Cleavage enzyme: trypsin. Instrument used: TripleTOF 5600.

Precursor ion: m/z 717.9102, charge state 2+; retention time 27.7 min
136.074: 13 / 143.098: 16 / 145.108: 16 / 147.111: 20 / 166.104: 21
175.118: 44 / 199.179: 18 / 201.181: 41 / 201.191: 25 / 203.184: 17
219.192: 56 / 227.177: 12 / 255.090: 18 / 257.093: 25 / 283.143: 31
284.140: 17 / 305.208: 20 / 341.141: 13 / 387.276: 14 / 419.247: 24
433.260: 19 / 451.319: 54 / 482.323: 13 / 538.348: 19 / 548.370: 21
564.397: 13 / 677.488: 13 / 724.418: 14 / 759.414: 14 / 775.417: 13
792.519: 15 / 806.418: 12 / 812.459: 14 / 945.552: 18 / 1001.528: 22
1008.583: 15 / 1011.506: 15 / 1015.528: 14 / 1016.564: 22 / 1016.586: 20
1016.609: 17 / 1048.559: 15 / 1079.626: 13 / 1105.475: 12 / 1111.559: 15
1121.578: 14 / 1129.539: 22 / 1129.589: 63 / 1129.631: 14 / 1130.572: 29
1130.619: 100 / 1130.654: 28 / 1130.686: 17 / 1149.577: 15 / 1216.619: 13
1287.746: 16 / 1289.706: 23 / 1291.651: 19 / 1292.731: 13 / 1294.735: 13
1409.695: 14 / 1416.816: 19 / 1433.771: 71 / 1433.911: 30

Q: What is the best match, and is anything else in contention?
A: [+304.2054]-NAGTSALEVLR 99%

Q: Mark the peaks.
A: 175.118 [y1]; 387.276 [y3]; 945.552 [y9]; 1016.564 [y10]; 419.247 [b1]; 806.418 [b6]; 1048.559 [b8]; 1129.631 [b9-H2O]; 1130.619 [b9-NH3]; 305.208 [tag ion]